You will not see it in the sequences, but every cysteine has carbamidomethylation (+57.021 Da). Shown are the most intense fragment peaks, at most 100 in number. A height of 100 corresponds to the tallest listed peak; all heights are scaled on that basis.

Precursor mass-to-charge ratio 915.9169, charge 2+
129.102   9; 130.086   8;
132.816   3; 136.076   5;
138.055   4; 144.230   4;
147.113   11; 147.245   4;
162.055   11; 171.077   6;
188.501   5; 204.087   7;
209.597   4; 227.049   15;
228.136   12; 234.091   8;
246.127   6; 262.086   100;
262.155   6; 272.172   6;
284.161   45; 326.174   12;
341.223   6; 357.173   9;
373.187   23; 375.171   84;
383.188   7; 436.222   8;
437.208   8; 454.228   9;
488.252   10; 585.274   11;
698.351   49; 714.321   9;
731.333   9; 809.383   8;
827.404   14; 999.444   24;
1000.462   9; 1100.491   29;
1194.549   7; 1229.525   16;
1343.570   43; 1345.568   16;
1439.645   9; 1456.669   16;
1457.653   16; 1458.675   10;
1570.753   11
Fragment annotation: no ion series assigned
Possible peptides: no confident match

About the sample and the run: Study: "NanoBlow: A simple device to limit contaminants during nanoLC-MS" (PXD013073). Species: Mus musculus. Whole mouse brain lysed in SDC, reduced/alkylated, trypsin digested, HLB-SPE cleanup; Easy-nLC 1000 with 7 cm C18-AQ column, 12 or 120 min gradients, Q Exactive positive mode, top-15 DDA HCD. The sample: material: brain tryptic digest; dose: 100 ng peptide injected. Digest: trypsin. Instrument used: Q Exactive. Fragmentation used: HCD.